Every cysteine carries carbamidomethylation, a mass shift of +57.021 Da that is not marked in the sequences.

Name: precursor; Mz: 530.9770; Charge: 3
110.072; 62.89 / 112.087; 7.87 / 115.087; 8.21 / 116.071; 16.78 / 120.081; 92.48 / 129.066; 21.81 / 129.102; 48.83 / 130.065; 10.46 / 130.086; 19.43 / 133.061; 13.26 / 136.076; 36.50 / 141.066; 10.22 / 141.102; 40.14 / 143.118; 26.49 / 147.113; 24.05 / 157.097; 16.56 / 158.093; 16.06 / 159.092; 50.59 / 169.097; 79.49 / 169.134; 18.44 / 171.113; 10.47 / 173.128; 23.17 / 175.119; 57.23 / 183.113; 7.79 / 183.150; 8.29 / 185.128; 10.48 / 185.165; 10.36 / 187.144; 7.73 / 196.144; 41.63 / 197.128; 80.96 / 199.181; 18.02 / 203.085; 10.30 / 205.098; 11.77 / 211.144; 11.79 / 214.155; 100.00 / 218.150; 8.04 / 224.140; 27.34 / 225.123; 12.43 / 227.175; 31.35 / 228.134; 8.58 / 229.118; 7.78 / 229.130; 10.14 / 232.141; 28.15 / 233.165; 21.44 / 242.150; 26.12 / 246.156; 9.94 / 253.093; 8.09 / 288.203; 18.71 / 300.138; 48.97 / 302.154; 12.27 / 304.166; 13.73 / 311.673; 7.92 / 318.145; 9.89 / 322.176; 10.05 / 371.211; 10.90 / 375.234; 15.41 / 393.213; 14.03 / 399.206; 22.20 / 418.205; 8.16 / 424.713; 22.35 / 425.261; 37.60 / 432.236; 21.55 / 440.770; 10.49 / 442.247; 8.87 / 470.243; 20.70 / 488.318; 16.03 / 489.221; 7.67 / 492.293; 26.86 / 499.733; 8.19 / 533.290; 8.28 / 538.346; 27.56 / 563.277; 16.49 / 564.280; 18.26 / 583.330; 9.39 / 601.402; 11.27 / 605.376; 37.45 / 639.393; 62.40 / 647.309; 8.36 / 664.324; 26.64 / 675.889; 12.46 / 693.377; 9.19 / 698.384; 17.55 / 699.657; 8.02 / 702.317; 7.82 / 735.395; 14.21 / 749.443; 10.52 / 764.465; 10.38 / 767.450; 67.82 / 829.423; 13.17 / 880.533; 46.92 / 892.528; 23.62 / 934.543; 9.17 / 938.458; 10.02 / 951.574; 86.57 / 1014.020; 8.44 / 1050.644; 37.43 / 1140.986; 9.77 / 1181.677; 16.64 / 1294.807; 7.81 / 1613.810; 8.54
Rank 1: QLPAMVALQTLHLR
Posterior probability: 99%
Modifications: none
Calculated monoisotopic mass: 1589.9076 Da
Mass error: +1.0 ppm
Cleavages seen: 11 of 13
Protein: Protein flightless-1 homolog (flii, A0A8C4DQI9)
Observed mass: 1589.909 Da
Order not fixed by the main ion series: Q1-L2, P3-A4
Interpreted peaks: 214.155: a2 | 951.574: y8 | 767.450: y6 | 110.072: imm. H | 639.393: y5 | 175.119: y1 | 300.138: PAM internal | 880.533: y7 | 425.261: y3 | 1050.644: y9 | 538.346: y4 | 224.140: b2-H2O | 242.150: b2 | 399.206: PAMV internal | 470.243: PAMVA internal | 288.203: y2 | 1181.677: y10 | 158.093: y1-NH3 | 393.213: b4-NH3 | 225.123: b2-NH3 | 302.154: AMV internal | 749.443: y6-H2O | 440.770: y7²⁺ | 322.176: b3-NH3 | 583.330: PAMVAL internal | 693.377: b7-H2O | 934.543: y8-NH3 | 112.087: imm. R-NH3

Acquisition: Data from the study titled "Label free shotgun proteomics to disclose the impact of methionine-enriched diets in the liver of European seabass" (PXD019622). The sample was obtained from Dicentrarchus labrax. Sample conditions: material: liver; time: 85 days of feeding. Protease: trypsin. Spectrometer: Q Exactive.